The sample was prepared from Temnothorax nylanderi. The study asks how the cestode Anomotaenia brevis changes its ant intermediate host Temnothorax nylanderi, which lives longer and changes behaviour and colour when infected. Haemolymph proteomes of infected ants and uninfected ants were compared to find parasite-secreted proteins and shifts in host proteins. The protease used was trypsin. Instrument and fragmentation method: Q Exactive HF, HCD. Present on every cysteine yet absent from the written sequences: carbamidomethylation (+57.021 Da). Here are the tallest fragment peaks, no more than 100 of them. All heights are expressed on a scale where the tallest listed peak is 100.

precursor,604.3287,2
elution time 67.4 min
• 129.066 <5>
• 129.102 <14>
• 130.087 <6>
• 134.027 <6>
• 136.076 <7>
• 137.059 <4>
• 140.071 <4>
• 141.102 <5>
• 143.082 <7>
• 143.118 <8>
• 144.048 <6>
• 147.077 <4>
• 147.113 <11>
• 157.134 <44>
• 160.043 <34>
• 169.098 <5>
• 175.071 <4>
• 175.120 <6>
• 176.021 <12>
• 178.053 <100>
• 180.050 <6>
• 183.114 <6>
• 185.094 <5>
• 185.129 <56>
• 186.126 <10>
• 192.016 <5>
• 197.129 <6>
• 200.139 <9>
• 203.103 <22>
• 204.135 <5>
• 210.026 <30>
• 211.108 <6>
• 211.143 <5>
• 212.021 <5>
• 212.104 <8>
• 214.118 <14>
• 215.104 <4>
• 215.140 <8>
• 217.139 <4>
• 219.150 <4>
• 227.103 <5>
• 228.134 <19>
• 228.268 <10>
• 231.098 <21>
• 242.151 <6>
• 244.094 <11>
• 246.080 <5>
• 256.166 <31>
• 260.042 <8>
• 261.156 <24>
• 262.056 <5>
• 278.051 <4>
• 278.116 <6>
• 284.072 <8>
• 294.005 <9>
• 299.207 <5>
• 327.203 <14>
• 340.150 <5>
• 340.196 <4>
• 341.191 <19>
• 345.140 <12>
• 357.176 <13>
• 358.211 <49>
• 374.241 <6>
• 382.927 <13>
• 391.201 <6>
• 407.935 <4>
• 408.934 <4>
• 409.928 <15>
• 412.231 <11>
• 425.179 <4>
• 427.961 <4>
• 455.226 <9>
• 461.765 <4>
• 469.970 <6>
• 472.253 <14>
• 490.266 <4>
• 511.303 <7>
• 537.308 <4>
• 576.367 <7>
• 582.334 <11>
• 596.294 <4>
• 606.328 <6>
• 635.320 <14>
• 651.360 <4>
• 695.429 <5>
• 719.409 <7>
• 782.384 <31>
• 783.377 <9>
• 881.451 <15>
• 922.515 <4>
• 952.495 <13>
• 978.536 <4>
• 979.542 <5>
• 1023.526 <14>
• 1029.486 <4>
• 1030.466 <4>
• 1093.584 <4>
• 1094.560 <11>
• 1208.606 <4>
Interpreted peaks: 147.113 y_1 +K, 261.156 y_2 +N, 358.211 y_3 +P, 472.253 y_4 +N, 635.320 y_5 +Y, 782.384 y_6 +F, 881.451 y_7 +V, 952.495 y_8 +A, 1023.526 y_9 +A, 1094.560 y_10 +A, 185.129 b_2 +LA, 256.166 b_3 +A, 327.203 b_4 +A, 129.102 y_1-H2O, 130.087 y_1-NH3, 340.196 y_3-H2O, 455.226 y_4-NH3, 157.134 a_2, 299.207 a_4, 214.118 int AAA, 242.151 int AAV, 425.179 int FYN, 136.076 immonium Y
Matches:
- LAAAVFYNPNK	secure
Mods: none
Chemical formula: C57H86N14O15
Monoisotopic mass: 1206.6397 Da
Matched intensity: 37%
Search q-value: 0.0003